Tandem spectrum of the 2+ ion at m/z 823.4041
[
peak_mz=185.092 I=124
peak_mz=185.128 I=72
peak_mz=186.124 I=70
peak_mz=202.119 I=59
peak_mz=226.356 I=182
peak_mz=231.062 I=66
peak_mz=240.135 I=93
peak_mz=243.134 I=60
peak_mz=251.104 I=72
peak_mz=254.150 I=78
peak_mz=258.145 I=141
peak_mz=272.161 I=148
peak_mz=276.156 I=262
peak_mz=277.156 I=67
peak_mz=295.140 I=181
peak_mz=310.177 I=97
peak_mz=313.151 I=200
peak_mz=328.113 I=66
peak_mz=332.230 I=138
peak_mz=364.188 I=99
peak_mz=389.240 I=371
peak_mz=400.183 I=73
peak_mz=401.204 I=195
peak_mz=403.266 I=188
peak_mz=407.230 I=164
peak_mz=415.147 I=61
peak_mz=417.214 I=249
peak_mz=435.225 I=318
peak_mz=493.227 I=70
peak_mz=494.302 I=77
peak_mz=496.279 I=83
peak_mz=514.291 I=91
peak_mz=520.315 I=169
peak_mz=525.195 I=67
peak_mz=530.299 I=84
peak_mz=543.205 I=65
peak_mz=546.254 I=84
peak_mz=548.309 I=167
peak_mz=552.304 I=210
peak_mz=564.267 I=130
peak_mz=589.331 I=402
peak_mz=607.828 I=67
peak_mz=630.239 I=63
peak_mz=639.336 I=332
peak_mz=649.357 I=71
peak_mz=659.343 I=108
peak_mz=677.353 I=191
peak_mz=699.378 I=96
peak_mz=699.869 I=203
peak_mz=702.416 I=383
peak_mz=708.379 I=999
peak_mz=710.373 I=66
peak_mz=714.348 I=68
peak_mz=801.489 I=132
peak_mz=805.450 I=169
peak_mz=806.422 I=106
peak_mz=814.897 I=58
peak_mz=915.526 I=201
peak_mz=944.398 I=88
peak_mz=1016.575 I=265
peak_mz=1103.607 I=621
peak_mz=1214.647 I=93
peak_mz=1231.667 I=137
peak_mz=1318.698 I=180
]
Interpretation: DDPSQSTNVLGEAK[Carbamidomethyl]K - 0.45 / DDPSQSTNVLGEAKK[Carbamidomethyl] - 0.30
The site of the modification is ambiguous.
Precursor neutral mass: 1644.794 Da
Labelled peaks, assuming the first:
[
peak_mz=185.092 I=124 id=int PS
peak_mz=185.128 I=72 id=?
peak_mz=186.124 I=70 id=?
peak_mz=202.119 I=59 id=?
peak_mz=226.356 I=182 id=?
peak_mz=231.062 I=66 id=b2
peak_mz=240.135 I=93 id=?
peak_mz=243.134 I=60 id=?
peak_mz=251.104 I=72 id=?
peak_mz=254.150 I=78 id=?
peak_mz=258.145 I=141 id=?
peak_mz=272.161 I=148 id=?
peak_mz=276.156 I=262 id=?
peak_mz=277.156 I=67 id=?
peak_mz=295.140 I=181 id=int PSQ-H2O
peak_mz=310.177 I=97 id=?
peak_mz=313.151 I=200 id=int PSQ
peak_mz=328.113 I=66 id=b3
peak_mz=332.230 I=138 id=y2
peak_mz=364.188 I=99 id=?
peak_mz=389.240 I=371 id=?
peak_mz=400.183 I=73 id=int PSQS
peak_mz=401.204 I=195 id=?
peak_mz=403.266 I=188 id=y3
peak_mz=407.230 I=164 id=?
peak_mz=415.147 I=61 id=b4
peak_mz=417.214 I=249 id=?
peak_mz=435.225 I=318 id=?
peak_mz=493.227 I=70 id=?
peak_mz=494.302 I=77 id=?
peak_mz=496.279 I=83 id=?
peak_mz=514.291 I=91 id=?
peak_mz=520.315 I=169 id=?
peak_mz=525.195 I=67 id=b5-H2O
peak_mz=530.299 I=84 id=?
peak_mz=543.205 I=65 id=b5
peak_mz=546.254 I=84 id=?
peak_mz=548.309 I=167 id=?
peak_mz=552.304 I=210 id=y10(2+)
peak_mz=564.267 I=130 id=?
peak_mz=589.331 I=402 id=y5
peak_mz=607.828 I=67 id=y11-NH3(2+)
peak_mz=630.239 I=63 id=b6
peak_mz=639.336 I=332 id=?
peak_mz=649.357 I=71 id=?
peak_mz=659.343 I=108 id=?
peak_mz=677.353 I=191 id=?
peak_mz=699.378 I=96 id=y13-H2O(2+)
peak_mz=699.869 I=203 id=y13-NH3(2+)
peak_mz=702.416 I=383 id=y6
peak_mz=708.379 I=999 id=y13(2+)
peak_mz=710.373 I=66 id=?
peak_mz=714.348 I=68 id=?
peak_mz=801.489 I=132 id=y7
peak_mz=805.450 I=169 id=?
peak_mz=806.422 I=106 id=?
peak_mz=814.897 I=58 id=precursor-NH3(2+)
peak_mz=915.526 I=201 id=y8
peak_mz=944.398 I=88 id=b9
peak_mz=1016.575 I=265 id=y9
peak_mz=1103.607 I=621 id=y10
peak_mz=1214.647 I=93 id=y11-NH3
peak_mz=1231.667 I=137 id=y11
peak_mz=1318.698 I=180 id=y12
]

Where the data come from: Species sampled: Homo sapiens. Sample details: strain: MCF7; material: cells; extract: pan-14-3-3 immunoprecipitation. The peptides come from proteins digested with trypsin. The instrument in this experiment was Orbitrap Exploris 480; ions were fragmented by HCD.